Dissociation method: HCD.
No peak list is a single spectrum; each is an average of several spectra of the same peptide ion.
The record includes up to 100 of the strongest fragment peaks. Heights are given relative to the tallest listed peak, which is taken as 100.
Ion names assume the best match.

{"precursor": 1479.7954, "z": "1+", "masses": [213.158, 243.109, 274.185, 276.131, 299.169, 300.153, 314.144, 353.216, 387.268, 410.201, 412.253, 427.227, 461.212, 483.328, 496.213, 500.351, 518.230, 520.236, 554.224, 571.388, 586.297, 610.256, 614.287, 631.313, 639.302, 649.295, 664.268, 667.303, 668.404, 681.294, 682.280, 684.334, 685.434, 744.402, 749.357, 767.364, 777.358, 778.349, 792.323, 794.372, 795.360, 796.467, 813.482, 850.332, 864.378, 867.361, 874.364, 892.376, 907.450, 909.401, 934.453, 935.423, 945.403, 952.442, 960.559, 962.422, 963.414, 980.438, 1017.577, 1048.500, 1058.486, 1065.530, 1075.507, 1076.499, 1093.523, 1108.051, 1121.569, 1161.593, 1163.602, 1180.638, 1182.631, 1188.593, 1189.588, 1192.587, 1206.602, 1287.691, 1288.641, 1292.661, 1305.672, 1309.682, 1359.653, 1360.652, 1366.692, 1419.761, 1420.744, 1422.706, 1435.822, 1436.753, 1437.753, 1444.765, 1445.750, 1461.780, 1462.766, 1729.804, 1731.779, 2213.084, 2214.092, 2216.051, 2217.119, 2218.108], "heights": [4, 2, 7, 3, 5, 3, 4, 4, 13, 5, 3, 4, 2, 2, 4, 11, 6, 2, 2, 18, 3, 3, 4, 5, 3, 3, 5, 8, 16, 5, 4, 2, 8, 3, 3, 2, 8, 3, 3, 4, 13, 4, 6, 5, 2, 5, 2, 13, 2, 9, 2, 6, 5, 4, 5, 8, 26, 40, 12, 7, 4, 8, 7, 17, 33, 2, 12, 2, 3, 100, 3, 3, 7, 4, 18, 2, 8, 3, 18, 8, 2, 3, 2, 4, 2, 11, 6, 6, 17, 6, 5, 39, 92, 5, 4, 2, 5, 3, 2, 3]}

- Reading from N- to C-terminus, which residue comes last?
  R, arginine.

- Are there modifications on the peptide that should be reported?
  The answer is no.

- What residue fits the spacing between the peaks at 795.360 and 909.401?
  A residue mass of 114.043, that of asparagine (N), matches the observed gap of 114.041.

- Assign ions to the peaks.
  y2 = 274.185, y3 = 387.268, y4 = 500.351, y5 = 571.388, y6 = 685.434, y7 = 813.482, y8 = 960.559, y9 = 1017.577, y10 = 1180.638, y11 = 1309.682, y12 = 1366.692, b3 = 300.153, b5 = 520.236, b6 = 667.303, b7 = 795.360, b8 = 909.401, b9 = 980.438, b10 = 1093.523, b11 = 1206.602, b12 = 1305.672, y6-NH3 = 668.404, y7-NH3 = 796.467, y10-NH3 = 1163.602, y11-NH3 = 1292.661, b6-H2O = 649.295, b8-NH3 = 892.376, b9-H2O = 962.422, b9-NH3 = 963.414, b10-H2O = 1075.507, b10-NH3 = 1076.499, b11-H2O = 1188.593, b11-NH3 = 1189.588, b12-NH3 = 1288.641, a6 = 639.302, a7 = 767.364, a9 = 952.442, a10 = 1065.530, p-H2O = 1461.780, p-NH3 = 1462.766, int LV = 213.158, int QN = 243.109, int FQ = 276.131, int NAI = 299.169, int QNA = 314.144, int NAIL = 412.253, int QNAI = 427.227, int FQNA = 461.212, int YGFQ = 496.213

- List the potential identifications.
  LGEYGFQNAILVR
Match probability: 99%
Other contenders: none in contention

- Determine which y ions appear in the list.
  y2, y3, y4, y5, y6, y7, y8, y9, y10, y11 and y12.

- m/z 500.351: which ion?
  You are looking at y4 at m/z 500.351, which corresponds to the last 4 residues (ILVR), charge 1+.